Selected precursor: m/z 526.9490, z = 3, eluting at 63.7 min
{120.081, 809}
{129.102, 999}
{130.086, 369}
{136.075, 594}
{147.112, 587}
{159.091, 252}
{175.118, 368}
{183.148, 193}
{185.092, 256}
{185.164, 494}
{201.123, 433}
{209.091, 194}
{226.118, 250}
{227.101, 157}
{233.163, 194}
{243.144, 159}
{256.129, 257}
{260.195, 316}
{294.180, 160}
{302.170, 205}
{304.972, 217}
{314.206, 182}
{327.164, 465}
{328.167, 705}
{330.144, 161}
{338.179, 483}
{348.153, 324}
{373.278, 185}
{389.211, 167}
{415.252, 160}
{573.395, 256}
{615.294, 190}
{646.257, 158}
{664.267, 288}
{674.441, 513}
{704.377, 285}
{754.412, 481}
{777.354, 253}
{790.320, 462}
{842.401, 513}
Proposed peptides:
1) VKEEEPLPSYLFK [0.90]
Modifications: none
Formula: C75H115N15O22
Error: -5.7 ppm
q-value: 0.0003
Protein match: Scm-like with four MBT domains protein 1 (Sfmbt1, Q9JMD1)
Position in protein: 251-263
Species: Mus musculus
Neutral mass: 1577.825 Da
Order taken from the database: V1-E5, P6-L7, P8-L11
Peak identities: [(129.102, "y1-H2O"), (120.081, "F immonium"), (136.075, "Y immonium"), (147.112, "y1"), (754.412, "y6"), (130.086, "y1-NH3"), (348.153, "int PSY"), (615.294, "b5"), (330.144, "int PSY-H2O"), (294.180, "y2")]

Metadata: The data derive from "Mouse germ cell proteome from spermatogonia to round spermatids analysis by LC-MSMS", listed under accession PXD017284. Organism: Mus musculus. For digestion, trypsin was used. The fragmentation method was HCD, and the measurements were made on Q Exactive HF.